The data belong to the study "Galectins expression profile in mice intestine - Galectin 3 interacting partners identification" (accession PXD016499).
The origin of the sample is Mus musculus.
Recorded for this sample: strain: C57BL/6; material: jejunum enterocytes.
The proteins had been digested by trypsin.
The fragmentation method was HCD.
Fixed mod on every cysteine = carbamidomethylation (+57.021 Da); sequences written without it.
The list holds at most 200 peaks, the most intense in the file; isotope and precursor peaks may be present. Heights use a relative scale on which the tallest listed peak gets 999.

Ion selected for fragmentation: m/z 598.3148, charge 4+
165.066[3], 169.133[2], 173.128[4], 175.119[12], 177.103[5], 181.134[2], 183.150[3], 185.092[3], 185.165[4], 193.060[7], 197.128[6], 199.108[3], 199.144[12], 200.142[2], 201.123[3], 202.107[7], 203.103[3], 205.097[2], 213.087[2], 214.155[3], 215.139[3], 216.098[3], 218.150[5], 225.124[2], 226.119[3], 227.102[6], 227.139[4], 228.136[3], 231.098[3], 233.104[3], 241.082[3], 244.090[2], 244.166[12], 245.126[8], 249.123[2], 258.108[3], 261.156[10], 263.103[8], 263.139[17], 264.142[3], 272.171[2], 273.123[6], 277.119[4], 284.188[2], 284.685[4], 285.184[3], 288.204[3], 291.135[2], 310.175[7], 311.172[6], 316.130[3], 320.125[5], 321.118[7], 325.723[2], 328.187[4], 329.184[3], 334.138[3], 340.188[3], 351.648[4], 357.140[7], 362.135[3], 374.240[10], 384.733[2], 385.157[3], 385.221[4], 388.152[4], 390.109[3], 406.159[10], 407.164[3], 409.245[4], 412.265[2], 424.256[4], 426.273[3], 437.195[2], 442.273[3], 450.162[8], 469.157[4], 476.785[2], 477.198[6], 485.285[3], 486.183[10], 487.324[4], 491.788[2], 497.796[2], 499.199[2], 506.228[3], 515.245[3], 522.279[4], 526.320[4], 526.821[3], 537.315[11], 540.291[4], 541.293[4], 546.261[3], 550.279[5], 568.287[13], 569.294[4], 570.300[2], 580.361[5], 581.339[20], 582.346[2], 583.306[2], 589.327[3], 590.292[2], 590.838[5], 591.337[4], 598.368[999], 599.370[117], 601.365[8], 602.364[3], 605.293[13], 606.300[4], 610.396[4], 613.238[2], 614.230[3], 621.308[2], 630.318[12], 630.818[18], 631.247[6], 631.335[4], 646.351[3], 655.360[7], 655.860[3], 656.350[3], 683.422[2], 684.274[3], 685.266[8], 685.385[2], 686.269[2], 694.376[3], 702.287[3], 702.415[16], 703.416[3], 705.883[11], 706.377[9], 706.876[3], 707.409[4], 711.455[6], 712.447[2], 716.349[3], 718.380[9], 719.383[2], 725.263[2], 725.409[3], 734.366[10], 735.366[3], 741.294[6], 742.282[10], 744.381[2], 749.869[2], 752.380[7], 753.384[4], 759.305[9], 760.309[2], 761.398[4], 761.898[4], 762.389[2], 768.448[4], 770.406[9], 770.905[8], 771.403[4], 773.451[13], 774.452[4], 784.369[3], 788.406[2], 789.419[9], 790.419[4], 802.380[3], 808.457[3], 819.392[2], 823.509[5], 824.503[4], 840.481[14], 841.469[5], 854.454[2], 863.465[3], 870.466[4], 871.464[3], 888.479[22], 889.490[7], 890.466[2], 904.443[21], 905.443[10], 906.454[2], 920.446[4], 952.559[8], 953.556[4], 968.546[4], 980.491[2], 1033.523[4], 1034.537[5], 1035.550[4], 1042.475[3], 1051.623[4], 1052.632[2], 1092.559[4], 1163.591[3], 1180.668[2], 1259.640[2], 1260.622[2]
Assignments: y6+ = 610.396 | y8+ = 823.509 | y8++ = 412.265 | y9+ = 952.559 | y9++ = 476.785 | y10+ = 1051.623 | y10++ = 526.320 | y11+ = 1180.668 | y11++ = 590.838 | y12++ = 655.360 | y13++ = 705.883 | y14++ = 770.406 | y16++ = 863.465 | b5+ = 568.287 | b7+ = 752.380 | b9+ = 980.491 | b14++ = 784.369 | y12-H2O++ = 646.351 | y14-H2O++ = 761.398 | y16-H2O++ = 854.454 | b2-H2O+ = 233.104 | b4-H2O+ = 437.195 | b5-H2O+ = 550.279 | b7-H2O+ = 734.366 | a5+ = 540.291 | y10++ isotope = 526.821 | b5+ isotope = 569.294 | b5+ 2nd isotope = 570.300 | y11++ isotope = 591.337 | y12++ isotope = 655.860 | b7-H2O+ isotope = 735.366 | b7+ isotope = 753.384 | y14-H2O++ isotope = 761.898 | y14++ isotope = 770.905 | y14++ 2nd isotope = 771.403 | y9+ isotope = 953.556 | y10+ isotope = 1052.632
Peptide call: (ac)-AHFGLPSVETEEVEGRPPIGVK
Match probability: 30%
Neutral mass: 2389.230 Da